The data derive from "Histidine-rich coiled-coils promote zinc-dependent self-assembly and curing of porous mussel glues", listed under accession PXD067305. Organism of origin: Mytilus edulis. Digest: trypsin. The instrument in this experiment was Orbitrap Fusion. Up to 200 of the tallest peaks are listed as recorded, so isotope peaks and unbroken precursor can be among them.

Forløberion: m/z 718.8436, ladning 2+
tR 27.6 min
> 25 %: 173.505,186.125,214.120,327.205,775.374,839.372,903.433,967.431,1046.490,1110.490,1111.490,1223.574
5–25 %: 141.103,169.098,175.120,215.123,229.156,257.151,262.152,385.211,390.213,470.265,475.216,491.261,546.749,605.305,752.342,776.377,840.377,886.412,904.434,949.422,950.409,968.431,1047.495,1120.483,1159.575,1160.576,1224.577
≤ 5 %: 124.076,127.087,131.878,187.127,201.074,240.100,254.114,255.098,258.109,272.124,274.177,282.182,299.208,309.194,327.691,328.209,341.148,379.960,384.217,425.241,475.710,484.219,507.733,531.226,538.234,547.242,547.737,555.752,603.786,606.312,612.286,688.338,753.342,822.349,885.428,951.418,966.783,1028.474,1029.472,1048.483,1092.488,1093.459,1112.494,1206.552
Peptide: NVIE(+14.02)QSM(+15.99)NTQSR (prob. 90%)
PTMs: methylation on E4 and oxidation on M7
Elemental formula: C56H97N19O23S
Monoisotopic mass: 1435.6725 Da
Precursor mass error: +0.1 ppm
Source protein: Uncharacterized protein (MEDL_48358, A0A8S3TQ41)
Location: 1158-1169
Neutral mass: 1435.673 Da
Ions assigned:
175.120,y1
262.152,y2
390.213,y3
491.261,y4
605.305,y5
752.342,y6
839.372,y7
967.431,y8
484.219,y8^2
1110.490,y9
555.752,y9^2
1223.574,y10
612.286,y10^2
214.120,b2
327.205,b3
470.265,b4
688.338,y6-CH4SO
775.374,y7-CH4SO
822.349,y7-NH3
903.433,y8-CH4SO
949.422,y8-H2O
950.409,y8-NH3
475.216,y8-H2O^2
475.710,y8-NH3^2
1046.490,y9-CH4SO
1092.488,y9-H2O
1093.459,y9-NH3
546.749,y9-H2O^2
1159.575,y10-CH4SO
1206.552,y10-NH3
309.194,b3-H2O
1029.472,b9-H2O
186.125,a2
299.208,a3
229.156,int IE(+14.02)-CO
254.114,int E(+14.02)Q-H2O
257.151,int IE(+14.02)
272.124,int E(+14.02)Q
385.211,int IE(+14.02)Q
187.127,a2+i
215.123,b2+i
328.209,b3+i
606.312,y5+i
753.342,y6+i
776.377,y7-CH4SO+i
840.377,y7+i
904.434,y8-CH4SO+i
951.418,y8-NH3+i
968.431,y8+i
1047.495,y9-CH4SO+i
1111.490,y9+i
1112.494,y9+2i
1160.576,y10-CH4SO+i
1224.577,y10+i